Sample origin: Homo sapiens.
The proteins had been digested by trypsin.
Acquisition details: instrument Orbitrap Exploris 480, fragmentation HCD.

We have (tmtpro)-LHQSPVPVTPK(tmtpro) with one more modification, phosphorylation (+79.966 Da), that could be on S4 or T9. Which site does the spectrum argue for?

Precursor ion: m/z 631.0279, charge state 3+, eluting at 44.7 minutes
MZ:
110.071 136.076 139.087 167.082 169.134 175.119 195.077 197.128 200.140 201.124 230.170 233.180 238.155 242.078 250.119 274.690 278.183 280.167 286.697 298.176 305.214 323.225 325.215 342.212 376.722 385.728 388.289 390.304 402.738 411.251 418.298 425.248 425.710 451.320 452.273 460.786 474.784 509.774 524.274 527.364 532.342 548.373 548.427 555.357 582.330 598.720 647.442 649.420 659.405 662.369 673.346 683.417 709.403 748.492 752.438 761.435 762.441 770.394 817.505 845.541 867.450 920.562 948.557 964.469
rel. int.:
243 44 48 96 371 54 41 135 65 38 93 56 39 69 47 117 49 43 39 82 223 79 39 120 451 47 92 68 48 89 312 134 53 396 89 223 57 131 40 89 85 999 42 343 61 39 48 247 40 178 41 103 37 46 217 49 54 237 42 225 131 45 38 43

The peptide is (tmtpro)-LHQS(ph)PVPVTPK(tmtpro), with the modification on S4. b4^2 at 425.710, y3 at 649.420 and y5 at 845.541 can be explained by S4 but not by T9.

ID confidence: 99%
Marked peaks:
110.071	H immonium
169.134	int PV-CO
197.128	int PV
201.124	int VT
274.690	y2^2
278.183	b2^2
280.167	int PVT-H2O
298.176	int PVT
305.214	cleaved tag
325.215	y3^2
342.212	b3^2
376.722	b4-H3PO4^2
390.304	a1
418.298	b1
425.248	b5-H3PO4^2
425.710	b4^2
451.320	y1
474.784	b6-H3PO4^2
527.364	a2
548.373	y2
555.357	b2
649.420	y3
683.417	b3
748.492	y4
752.438	b4-H3PO4
845.541	y5
948.557	b6-H3PO4